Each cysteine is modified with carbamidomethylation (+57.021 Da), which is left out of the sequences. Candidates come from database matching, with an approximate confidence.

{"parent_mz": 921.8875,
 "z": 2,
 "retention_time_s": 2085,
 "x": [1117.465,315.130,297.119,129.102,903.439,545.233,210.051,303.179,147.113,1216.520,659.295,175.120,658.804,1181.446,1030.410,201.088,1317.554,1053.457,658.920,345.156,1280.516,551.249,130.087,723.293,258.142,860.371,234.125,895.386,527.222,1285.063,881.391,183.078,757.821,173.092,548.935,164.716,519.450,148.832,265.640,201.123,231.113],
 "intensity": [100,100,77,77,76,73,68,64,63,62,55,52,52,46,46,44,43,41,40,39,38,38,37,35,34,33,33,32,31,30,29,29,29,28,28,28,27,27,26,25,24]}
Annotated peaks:
129.102 → y1-H2O
130.087 → y1-NH3
147.113 → y1
173.092 → a2
183.078 → b2-H2O
201.088 → b2
258.142 → y2-NH3
297.119 → b3-H2O
315.130 → b3
545.233 → b5-H2O
551.249 → y4
659.295 → y6-CH4SO
723.293 → y6
860.371 → y7
1117.465 → y10-CH4SO
1181.446 → y10
1216.520 → y11-CH4SO
1280.516 → y11
Best match: EANFTVSSM[Oxidation]HGDM[Oxidation]EQK
ID confidence: almost certain
Also possible: none
Modified residues: oxidation on M9 and oxidation on M13; Chemical formula: C74H115N21O30S2; Error: +2.4 ppm; Cleavages seen: 8 of 15; Measured neutral mass: 1841.760 Da; Order taken from the database: E1-A2, F4-T5, S7-M9, G11-D12, M13-Q15

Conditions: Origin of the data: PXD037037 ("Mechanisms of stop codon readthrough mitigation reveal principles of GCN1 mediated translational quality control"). Organisms in this study: Caenorhabditis elegans and Homo sapiens. Cleavage enzyme: trypsin. Fragmentation by HCD; spectra measured on Q Exactive HF.